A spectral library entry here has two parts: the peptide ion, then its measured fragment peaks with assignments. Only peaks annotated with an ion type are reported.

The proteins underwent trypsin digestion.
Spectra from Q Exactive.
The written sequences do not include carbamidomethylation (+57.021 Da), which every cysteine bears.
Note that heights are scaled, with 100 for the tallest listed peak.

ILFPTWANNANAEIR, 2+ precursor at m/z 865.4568
102.056,10 (E immonium); 120.081,100 (F immonium); 159.092,99 (W immonium); 171.112,18 (internal-PT-28); 175.120,57 (y1);
199.108,26 (internal-PT); 199.181,76 (a2); 227.176,76 (b2); 288.203,53 (y2); 346.177,12 (internal-FPT);
673.359,14 (y6); 678.841,20 (y12^2); 787.395,47 (y7); 901.439,56 (y8); 972.475,89 (y9);
1158.552,32 (y10); 1356.662,97 (y12)
Confidence: 0.99

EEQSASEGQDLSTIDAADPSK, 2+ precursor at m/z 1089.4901
198.088,8 (internal-QS-18); 213.087,6 (internal-DP); 216.098,8 (internal-QS); 234.145,12 (y2); 241.082,20 (b2-18);
258.108,13 (internal-EQ); 259.093,9 (b2); 313.188,7 (y3-18); 331.198,100 (y3); 369.141,34 (b3-18);
373.136,7 (internal-DAAD); 387.151,8 (b3); 446.225,26 (y4); 456.174,20 (b4-18); 517.263,15 (y5);
527.210,11 (b5-18); 588.300,43 (y6); 614.242,7 (b6-18); 703.327,54 (y7); 816.410,20 (y8);
917.458,26 (y9); 1004.492,65 (y10); 1117.577,38 (y11); 1232.603,47 (y12); 1343.633,10 (y13-17);
1360.655,8 (y13); 1417.683,87 (y14); 1546.733,19 (y15); 1633.758,68 (y16); 1704.788,26 (y17);
1791.816,20 (y18)
Confidence: 0.99

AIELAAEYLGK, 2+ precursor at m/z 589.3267
102.055,9 (E immonium); 129.102,10 (y1-18); 130.086,4 (y1-17); 136.075,15 (Y immonium); 143.081,9 (internal-AA);
147.112,6 (y1); 157.133,100 (a2); 185.128,48 (b2); 201.087,9 (internal-AE); 204.134,24 (y2);
215.139,16 (internal-IE-28); 243.134,9 (internal-IE); 256.165,4 (internal-LAA); 272.124,14 (internal-AAE); 293.112,4 (internal-EY);
296.160,7 (b3-18); 314.170,19 (b3); 317.218,17 (y3); 364.149,10 (internal-AEY); 367.197,5 (y7-18^2);
385.207,6 (internal-ELAA); 435.187,5 (internal-AAEY); 477.231,3 (internal-AEYL); 480.281,18 (y4); 609.322,8 (y5);
680.360,15 (y6); 751.394,21 (y7); 864.479,11 (y8); 993.528,9 (y9)
Confidence: 0.99